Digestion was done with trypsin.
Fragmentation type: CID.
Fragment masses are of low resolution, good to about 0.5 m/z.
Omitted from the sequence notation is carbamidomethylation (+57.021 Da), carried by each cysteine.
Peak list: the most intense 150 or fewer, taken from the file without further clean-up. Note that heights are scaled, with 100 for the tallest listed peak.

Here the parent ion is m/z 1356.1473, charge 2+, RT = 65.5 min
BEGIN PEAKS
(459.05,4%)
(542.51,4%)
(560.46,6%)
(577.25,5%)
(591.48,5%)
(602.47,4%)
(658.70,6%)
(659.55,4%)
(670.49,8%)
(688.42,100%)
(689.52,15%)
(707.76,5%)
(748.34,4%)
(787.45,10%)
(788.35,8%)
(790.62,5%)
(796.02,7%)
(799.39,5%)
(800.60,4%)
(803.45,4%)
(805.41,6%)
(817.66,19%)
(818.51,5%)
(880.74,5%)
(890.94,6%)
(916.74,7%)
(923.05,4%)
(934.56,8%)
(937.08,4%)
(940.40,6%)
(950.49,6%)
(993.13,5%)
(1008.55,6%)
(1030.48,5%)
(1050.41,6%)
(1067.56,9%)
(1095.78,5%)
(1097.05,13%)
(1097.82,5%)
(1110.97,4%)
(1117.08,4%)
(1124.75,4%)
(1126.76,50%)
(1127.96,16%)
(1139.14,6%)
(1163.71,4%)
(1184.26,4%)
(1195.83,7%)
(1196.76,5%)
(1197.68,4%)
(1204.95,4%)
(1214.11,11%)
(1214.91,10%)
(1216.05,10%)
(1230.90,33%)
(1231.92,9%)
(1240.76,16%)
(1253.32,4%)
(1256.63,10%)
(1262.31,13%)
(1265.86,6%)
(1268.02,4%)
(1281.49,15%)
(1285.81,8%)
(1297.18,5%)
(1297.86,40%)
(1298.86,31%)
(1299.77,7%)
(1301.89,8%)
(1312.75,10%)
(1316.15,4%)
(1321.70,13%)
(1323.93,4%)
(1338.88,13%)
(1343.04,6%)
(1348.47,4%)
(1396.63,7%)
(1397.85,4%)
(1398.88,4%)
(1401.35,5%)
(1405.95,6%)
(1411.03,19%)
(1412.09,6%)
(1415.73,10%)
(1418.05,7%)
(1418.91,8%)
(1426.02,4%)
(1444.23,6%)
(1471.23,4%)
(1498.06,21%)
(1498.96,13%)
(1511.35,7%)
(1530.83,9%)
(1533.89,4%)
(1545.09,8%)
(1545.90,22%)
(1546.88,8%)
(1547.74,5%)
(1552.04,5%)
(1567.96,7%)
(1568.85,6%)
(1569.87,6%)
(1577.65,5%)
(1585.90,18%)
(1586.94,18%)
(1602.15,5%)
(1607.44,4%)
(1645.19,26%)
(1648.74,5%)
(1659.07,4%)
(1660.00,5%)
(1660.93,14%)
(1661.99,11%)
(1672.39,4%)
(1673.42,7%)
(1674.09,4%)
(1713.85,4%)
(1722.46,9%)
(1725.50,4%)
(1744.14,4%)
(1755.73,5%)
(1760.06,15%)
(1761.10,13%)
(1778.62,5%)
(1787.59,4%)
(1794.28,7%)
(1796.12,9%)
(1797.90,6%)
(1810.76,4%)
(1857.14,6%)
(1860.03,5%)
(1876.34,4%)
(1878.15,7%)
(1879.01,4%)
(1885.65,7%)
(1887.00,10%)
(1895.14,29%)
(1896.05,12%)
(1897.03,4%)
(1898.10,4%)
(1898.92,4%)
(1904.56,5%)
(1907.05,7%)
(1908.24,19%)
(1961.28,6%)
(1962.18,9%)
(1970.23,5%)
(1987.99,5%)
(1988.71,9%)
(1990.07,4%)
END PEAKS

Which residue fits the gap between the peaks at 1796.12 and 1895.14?
The interval measures 99.02 and matches valine (V), residue mass 99.07.

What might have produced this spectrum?
EFGEDQVFDFSLGNPIVEPPEAFK
Estimated confidence: very strong
Runners-up: n/a

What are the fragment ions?
y5 591.48 | y7 817.66 | y8 916.74 | y10 1126.76 | y11 1240.76 | y12 1297.86 | y13 1411.03 | y14 1498.06 | y15 1645.19 | y16 1760.06 | b7 805.41 | b9 1067.56 | b11 1301.89 | b14 1585.90 | b16 1796.12 | b17 1895.14 | b5-18 560.46 | b7-18 787.45 | b8-18 934.56 | b14-18 1567.96 | b17-17 1878.15 | y6 or b6-18 688.42 | y7+i 818.51 | y12+i 1298.86 | y13+i 1412.09 | y14+i 1498.96 | b14+i 1586.94 | y16+i 1761.10 | b17-17+i 1879.01 | b17+i 1896.05

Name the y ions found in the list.
y5, y7, y8, y10, y11, y12, y13, y14, y15 and y16.